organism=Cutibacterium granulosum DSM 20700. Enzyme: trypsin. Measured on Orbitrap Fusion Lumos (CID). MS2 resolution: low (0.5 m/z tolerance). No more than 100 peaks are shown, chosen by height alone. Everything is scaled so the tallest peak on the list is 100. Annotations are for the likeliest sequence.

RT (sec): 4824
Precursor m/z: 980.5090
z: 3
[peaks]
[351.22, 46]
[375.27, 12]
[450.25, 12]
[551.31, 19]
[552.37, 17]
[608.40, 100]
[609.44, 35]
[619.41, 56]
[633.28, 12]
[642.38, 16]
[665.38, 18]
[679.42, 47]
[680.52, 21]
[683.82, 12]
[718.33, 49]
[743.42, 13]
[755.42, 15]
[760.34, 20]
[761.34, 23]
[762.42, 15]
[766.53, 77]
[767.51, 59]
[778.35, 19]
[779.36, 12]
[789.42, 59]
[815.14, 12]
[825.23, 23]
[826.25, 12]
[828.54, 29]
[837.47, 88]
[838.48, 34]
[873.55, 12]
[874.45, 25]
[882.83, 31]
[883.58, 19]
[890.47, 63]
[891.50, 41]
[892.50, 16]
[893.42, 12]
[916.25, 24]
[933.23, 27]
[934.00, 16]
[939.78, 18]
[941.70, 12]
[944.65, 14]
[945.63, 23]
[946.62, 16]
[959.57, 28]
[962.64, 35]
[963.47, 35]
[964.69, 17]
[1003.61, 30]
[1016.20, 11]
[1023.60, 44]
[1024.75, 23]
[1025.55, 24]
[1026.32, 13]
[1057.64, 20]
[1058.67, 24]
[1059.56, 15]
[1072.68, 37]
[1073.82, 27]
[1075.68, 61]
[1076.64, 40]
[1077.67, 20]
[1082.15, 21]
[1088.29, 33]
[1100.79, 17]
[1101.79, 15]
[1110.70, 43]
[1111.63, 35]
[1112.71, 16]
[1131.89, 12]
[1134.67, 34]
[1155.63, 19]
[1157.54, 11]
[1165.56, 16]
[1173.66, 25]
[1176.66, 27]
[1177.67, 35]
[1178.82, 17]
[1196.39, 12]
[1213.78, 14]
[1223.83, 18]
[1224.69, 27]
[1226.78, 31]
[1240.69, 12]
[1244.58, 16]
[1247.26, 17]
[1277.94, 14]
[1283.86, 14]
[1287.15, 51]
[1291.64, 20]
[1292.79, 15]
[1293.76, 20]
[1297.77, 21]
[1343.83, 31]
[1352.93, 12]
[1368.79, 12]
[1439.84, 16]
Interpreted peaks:
ion	m/z
y(3) +GFK	351.22
y(5) +TV	551.31
y(6) +G	608.40
y(7) +A	679.42
y(8) +S	766.53
y(9) +A	837.47
y(10) +W	1023.60
y(11) +S	1110.70
y(12) +I	1223.83
y(17)^2	825.23
y(18)^2 +D	882.83
y(19)^2 +T	933.23
b(6)	665.38
b(7) +I	778.35
b(9) +IA	962.64
b(10) +I	1075.68
b(11) +T	1176.66
b(12) +D	1291.64
b(8)-NH3	874.45
b(10)-H2O	1057.64
b(4) or y(4)	450.25
b(8)-H2O or y(18)-H2O^2	873.55
y(6) M+1	609.44
y(7) M+1	680.52
b(7) M+1	779.36
y(9) M+1	838.48
y(10) M+1	1024.75
b(10) M+1	1076.64
y(11) M+1	1111.63
b(12) M+1	1292.79
Peptide matches: {"STFNNTIIAITDPTGAVISWASAGTVGFK": 0.99}
Modifications: none | Molecular formula: C133H207N33O42 | Matched intensity: 39% | Cleavages seen: 15 of 28 | From protein: Small ribosomal subunit protein uS11 (rpsK, U1G9K7) | Location: 30-58 | Measured neutral mass: 2938.505 Da